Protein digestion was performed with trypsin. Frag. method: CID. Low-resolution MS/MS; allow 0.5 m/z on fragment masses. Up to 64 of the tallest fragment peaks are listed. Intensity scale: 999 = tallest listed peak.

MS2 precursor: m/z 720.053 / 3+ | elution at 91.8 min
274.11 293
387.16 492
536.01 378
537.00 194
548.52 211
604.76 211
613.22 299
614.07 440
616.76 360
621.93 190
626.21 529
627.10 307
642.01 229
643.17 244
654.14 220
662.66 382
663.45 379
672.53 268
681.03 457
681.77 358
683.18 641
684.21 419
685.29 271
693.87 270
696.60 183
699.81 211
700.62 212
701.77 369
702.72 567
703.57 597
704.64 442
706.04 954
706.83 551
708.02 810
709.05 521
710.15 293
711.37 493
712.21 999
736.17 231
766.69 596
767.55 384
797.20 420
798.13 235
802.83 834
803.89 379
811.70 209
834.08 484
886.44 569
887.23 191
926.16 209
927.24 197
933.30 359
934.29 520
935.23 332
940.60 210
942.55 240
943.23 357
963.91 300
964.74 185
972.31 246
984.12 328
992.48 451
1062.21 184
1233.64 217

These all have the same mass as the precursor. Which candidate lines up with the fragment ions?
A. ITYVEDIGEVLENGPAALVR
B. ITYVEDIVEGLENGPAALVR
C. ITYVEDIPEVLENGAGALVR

ITYVEDIVEGLENGPAALVR, choice B. Looking at matched b and y ions, we get 9 for A, 13 for B and 8 for C.

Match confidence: 0.99
What each peak is:
683.18 → y7
766.69 → b14 2+
886.44 → b17 2+
626.21 → y6
387.16 → y3
834.08 → b7
681.03 → b12 2+
992.48 → b19 2+
797.20 → y8
662.66 → y13 2+
616.76 → b11 2+
933.30 → b8
943.23 → b18 2+
613.22 → y12 2+
274.11 → y2
972.31 → y18 2+
798.13 → y8 iso1
548.52 → y11 2+
926.16 → y9
1062.21 → b9